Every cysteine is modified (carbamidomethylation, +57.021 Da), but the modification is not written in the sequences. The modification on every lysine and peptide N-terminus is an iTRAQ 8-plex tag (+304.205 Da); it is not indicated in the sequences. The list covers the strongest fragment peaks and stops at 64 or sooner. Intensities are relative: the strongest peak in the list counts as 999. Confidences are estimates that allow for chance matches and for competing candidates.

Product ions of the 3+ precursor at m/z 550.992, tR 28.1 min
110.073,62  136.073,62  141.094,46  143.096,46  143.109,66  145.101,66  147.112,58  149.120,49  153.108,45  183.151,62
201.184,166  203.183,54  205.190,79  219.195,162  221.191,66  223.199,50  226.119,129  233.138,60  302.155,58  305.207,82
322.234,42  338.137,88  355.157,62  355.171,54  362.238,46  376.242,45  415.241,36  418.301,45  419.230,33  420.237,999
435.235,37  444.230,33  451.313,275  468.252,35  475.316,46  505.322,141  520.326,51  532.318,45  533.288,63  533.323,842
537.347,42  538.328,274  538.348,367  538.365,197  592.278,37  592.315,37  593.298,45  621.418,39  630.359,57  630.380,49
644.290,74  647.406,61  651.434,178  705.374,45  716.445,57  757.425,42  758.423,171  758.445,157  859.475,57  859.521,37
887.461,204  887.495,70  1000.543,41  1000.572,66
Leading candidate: DLPQELLSK (99%)
Mods: only the fixed ones
Calculated mass: 1649.9813 Da
Backbone bonds with an ion: 8 of 8
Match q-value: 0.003
Protein's organism: Arachis hypogaea
Neutral mass: 1649.954 Da
Annotated peaks:
ion	m/z
b1+	420.237
b2+	533.323
y2+	538.348
y1+	451.313
b5+	887.461
y3+	651.434
b4+	758.445
a2+	505.322
int(PQ)	226.119
intact tag	305.207
b6+	1000.572
int(PQE)	355.157
a5+	859.475
y2-H2O+	520.326
b3+	630.380

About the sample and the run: Sample: Arachis hypogaea. Sample conditions: run type: fraction series; material: shell; extract: high-pH reversed-phase peptide fraction; itraq channels: mixed treatment conditions. The digesting enzyme was trypsin. The mass spectrometer used for acquisition was TripleTOF 5600.